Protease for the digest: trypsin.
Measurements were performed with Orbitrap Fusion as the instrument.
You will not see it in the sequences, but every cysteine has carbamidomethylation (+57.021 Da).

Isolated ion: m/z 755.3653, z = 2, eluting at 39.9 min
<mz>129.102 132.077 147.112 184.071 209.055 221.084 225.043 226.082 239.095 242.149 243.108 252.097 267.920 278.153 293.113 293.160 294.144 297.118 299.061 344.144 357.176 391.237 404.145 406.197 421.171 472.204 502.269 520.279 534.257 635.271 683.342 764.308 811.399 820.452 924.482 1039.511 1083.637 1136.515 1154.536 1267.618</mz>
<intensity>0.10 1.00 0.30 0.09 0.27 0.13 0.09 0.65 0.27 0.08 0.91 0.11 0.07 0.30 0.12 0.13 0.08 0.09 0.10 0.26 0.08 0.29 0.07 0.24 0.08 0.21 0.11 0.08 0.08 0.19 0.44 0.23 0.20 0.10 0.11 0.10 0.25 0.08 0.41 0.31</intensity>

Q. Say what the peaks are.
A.
m/z 129.102: y1-H2O
m/z 147.112: y1
m/z 226.082: b2-NH3
m/z 242.149: int QI
m/z 243.108: b2
m/z 278.153: y2
m/z 293.113: int YE
m/z 344.144: int IDD
m/z 357.176: int QID
m/z 391.237: y3
m/z 406.197: int YEL
m/z 421.171: int QYE
m/z 472.204: int QIDD
m/z 502.269: y4-H2O
m/z 520.279: y4
m/z 534.257: int LQYE
m/z 683.342: y5
m/z 811.399: y6
m/z 924.482: y7
m/z 1039.511: y8
m/z 1154.536: y9
m/z 1267.618: y10

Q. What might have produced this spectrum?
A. {"NQIDDLQYELMK": 0.99}